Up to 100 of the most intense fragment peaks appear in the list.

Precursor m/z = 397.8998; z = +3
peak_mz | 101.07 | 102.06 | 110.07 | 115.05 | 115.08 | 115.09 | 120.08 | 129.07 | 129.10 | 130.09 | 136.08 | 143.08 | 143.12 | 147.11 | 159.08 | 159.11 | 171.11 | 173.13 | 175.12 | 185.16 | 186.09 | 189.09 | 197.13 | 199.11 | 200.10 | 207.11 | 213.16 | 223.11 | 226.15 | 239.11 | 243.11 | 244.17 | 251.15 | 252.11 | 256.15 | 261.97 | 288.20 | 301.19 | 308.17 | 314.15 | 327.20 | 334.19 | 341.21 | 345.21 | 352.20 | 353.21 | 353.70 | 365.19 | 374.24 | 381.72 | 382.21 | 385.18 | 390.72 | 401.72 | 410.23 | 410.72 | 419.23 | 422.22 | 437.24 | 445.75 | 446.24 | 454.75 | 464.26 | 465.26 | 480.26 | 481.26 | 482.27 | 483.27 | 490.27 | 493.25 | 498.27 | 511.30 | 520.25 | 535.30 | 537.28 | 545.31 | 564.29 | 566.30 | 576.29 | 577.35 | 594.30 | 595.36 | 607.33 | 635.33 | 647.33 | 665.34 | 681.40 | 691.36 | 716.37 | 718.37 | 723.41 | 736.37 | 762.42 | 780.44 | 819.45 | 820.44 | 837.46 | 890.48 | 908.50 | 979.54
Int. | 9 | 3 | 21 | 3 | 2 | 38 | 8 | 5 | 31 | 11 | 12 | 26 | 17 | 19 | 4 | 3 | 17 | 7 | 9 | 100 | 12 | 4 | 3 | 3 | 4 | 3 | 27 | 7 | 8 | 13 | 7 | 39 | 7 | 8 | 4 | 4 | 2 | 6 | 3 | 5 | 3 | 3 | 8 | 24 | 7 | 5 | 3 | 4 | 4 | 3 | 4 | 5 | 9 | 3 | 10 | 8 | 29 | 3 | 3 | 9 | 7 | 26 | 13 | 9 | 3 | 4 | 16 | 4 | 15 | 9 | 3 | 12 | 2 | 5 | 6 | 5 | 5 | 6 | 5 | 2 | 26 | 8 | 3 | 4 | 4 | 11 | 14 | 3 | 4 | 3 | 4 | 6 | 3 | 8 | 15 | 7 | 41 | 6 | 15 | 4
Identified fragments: y1+ = 147.11 | y2+ = 244.17 | y3+ = 345.21 | y4+ = 482.27 | y5+ = 595.36 | y6+ = 723.41 | y7+ = 780.44 | y7++ = 390.72 | y8+ = 837.46 | y8++ = 419.23 | y9+ = 908.50 | y9++ = 454.75 | y10+ = 979.54 | y10++ = 490.27 | b2+ = 213.16 | y1-H2O+ = 129.10 | y1-NH3+ = 130.09 | y2-H2O+ = 226.15 | y3-H2O+ = 327.20 | y4-H2O+ = 464.26 | y6-H2O++ = 353.21 | y6-NH3++ = 353.70 | y7-H2O++ = 381.72 | y7-NH3++ = 382.21 | y8-H2O+ = 819.45 | y8-NH3+ = 820.44 | y8-H2O++ = 410.23 | y8-NH3++ = 410.72 | y9-H2O+ = 890.48 | y9-H2O++ = 445.75 | y9-NH3++ = 446.24 | y10-H2O++ = 481.26 | a2+ = 185.16 | int(GG) = 115.05 | int(AA-CO) = 115.09 | int(AG) = 129.07 | int(AA) = 143.08 | int(VA-CO) = 143.12 | int(VA) = 171.11 | int(GQ) = 186.09 | int(TP) = 199.11 | int(AAG) = 200.10 | int(HT) = 239.11 | int(GGQ) = 243.11 | int(IH) = 251.15 | int(AGGQ) = 314.15 | int(IHT-H2O) = 334.19 | int(IHT) = 352.20 | int(QIHT) = 480.26 | immonium Q = 101.07 | immonium H = 110.07
First choice: IVAAGGQIHTPK
P(correct): 0.99
Not ruled out: -
Formula: C53H90N16O15
Theoretical neutral mass: 1190.6772 Da
Bond coverage: 10 of 11
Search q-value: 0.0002
Source protein: VOC domain-containing protein (VC_A0645, Q9KLU6)

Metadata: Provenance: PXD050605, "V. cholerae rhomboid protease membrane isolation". Sample origin: Vibrio cholerae O1 biovar El Tor str. N16961. Sample details: strain: N16961; material: membrane fraction; fraction: gel band 10. For digestion, trypsin was used. The peptides were measured on Orbitrap Fusion Lumos.